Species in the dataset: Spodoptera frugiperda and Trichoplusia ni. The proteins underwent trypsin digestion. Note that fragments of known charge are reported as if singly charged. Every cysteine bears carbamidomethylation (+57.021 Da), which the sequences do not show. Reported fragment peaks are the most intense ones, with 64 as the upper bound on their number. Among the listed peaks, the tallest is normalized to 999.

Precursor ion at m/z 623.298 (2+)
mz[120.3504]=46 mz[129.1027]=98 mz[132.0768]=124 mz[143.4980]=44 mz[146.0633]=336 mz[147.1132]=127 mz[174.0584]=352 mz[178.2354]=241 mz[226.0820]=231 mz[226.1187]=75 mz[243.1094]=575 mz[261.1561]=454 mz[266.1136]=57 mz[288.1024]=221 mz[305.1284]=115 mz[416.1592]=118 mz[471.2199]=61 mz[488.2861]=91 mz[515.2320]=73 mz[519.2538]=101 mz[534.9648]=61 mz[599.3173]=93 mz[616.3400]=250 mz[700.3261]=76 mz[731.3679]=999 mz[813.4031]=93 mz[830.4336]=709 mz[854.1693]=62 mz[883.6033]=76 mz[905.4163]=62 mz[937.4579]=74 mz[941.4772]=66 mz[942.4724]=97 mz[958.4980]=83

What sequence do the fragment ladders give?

The precursor is at m/z 623.298, its charge is 2+, and its neutral mass is 1244.581 Da.

The y ions, taken from the C-terminus, build up from water plus a proton (19.018):
y1 147.1132: +128.0954 = K
y2 261.1561: +114.0429 = N
y4 488.2861: +227.1300 = maybe A + R, or L/I + N, or Q + V; order not shown
y5 616.3400: +128.0539 = Q
y6 731.3679: +115.0279 = D
y7 830.4336: +99.0657 = V
y8 958.4980: +128.0644 = Q
Spacing between the final y ion and MH+: 287.09 = unidentified residues

For the b series, read from the N-terminus and start from a proton (1.007):
b1 174.0584: +173.0511 = M with the terminal +42.01
b2 288.1024: +114.0440 = N
b3 416.1592: +128.0568 = Q
b4 515.2320: +99.0728 = V

These steps get as far as [+42.0106]-MNQVDQ{227.1300}NK, leaving the gaps open.

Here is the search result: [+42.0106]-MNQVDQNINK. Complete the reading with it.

227.1300: NI, 227.127 by calculation
The peptide's calculated mass is 1244.582 Da.

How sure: very strong, 99%
Matched peaks: 731.3679 is y6, 830.4336 is y7, 243.1094 is internal-NQ, 261.1561 is y2, 174.0584 is b1, 146.0633 is a1, 616.3400 is y5, 288.1024 is b2, 147.1132 is y1, 416.1592 is b3, 129.1027 is y1-H2O, 599.3173 is y5-NH3, 813.4031 is y7-NH3, 488.2861 is y4, 958.4980 is y8, 515.2320 is b4, 941.4772 is y8-NH3, 471.2199 is internal-QVDQ